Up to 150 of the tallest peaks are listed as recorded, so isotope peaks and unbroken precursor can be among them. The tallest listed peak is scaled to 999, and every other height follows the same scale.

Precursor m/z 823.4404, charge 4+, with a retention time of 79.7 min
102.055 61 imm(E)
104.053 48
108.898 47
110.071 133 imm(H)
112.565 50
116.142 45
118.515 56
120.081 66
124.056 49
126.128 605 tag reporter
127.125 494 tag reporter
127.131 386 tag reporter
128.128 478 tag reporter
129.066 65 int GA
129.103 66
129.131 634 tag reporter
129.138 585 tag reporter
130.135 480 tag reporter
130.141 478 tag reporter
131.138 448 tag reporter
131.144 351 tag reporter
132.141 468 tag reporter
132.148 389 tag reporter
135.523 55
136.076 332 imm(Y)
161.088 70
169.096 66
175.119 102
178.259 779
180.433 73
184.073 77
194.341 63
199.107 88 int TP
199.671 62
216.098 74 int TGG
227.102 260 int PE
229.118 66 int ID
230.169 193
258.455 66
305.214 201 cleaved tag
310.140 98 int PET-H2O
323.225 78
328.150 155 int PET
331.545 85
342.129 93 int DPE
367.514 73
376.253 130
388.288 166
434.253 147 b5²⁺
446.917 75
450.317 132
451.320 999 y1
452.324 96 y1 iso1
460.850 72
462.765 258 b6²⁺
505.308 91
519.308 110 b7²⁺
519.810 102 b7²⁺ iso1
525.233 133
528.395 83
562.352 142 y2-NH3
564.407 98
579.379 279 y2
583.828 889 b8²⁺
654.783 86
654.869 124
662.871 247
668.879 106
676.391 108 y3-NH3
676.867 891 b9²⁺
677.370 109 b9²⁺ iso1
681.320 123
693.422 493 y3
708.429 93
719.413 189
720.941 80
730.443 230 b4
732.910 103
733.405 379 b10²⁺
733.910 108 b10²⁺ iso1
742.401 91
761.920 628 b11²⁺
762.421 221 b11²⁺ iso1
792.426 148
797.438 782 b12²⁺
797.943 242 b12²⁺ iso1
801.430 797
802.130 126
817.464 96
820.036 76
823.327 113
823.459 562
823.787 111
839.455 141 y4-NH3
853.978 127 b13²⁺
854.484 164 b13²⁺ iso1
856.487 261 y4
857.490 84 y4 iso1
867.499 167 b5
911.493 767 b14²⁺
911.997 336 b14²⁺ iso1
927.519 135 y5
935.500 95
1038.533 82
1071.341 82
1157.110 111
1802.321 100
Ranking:
1) [TMTpro]-QTPVHGLEWIGAIDPETGGTAYNQK[TMTpro], probability 98%
Elemental formula: C135[13C]14H230N34[15N]4O45 | Mass error: +2.9 ppm | Backbone bonds with an ion: 16 of 24 | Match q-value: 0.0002

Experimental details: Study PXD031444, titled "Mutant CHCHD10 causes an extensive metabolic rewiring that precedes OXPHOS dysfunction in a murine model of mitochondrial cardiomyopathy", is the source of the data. The sample comes from Mus musculus. Conditions of this sample: material: heart. Proteolysis was carried out with trypsin. Instrument = Orbitrap Fusion Lumos; fragmentation = HCD.